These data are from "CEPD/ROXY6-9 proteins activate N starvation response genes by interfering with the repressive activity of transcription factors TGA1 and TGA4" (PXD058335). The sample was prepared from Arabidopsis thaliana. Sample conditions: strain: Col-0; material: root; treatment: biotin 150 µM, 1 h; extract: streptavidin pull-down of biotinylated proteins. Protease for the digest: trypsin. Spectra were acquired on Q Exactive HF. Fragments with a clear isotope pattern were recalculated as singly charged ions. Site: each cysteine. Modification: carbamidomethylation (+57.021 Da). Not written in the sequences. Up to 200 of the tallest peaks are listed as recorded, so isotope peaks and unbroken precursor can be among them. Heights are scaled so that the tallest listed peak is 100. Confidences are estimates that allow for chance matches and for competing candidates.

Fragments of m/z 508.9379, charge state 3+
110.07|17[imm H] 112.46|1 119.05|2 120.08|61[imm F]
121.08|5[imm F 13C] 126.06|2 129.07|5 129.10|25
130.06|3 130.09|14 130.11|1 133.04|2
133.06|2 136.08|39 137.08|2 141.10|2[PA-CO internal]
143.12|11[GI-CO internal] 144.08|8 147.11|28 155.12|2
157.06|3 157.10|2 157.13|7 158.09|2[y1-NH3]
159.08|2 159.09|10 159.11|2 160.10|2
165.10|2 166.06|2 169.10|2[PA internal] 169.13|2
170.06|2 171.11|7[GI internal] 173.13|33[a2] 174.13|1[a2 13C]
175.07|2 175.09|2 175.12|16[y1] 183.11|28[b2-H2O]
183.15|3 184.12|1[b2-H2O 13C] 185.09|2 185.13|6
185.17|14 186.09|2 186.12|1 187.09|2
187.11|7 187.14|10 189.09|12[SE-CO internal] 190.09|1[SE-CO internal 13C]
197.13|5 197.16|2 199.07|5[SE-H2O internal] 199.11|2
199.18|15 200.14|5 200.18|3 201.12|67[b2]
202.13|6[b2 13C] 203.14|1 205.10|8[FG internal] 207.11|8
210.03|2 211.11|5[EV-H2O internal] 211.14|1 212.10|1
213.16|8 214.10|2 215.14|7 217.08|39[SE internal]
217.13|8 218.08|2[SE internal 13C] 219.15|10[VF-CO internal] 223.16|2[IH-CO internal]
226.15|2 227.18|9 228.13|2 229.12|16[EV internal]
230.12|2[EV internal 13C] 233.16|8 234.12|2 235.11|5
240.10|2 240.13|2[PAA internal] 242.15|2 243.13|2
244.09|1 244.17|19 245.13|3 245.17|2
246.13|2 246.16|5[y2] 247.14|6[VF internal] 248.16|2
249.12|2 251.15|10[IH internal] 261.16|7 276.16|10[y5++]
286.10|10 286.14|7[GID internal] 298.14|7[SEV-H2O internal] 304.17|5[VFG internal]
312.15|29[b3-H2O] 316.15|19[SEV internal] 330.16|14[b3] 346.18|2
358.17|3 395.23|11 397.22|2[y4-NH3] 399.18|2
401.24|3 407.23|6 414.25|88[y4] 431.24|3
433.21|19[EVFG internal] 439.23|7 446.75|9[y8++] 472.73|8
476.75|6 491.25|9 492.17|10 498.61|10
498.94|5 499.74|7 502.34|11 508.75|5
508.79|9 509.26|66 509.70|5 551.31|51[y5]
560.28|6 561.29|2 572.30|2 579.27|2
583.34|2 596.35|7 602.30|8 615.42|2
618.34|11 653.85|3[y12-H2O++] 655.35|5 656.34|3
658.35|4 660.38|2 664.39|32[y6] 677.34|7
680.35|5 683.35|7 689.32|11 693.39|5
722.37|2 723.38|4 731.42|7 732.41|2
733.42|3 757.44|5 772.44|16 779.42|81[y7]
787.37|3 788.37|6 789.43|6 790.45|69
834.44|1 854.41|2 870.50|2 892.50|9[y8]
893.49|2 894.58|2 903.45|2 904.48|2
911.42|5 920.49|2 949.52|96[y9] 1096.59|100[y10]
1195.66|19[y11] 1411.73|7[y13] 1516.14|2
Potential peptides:
1. ISEVFGIDIHPAAR: highly likely, 90%
Chemical formula: C69H109N19O20; Monoisotopic mass: 1523.8096 Da; Error: -11.6 ppm; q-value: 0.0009; Taxon: Arabidopsis thaliana; Measured neutral mass: 1523.792 Da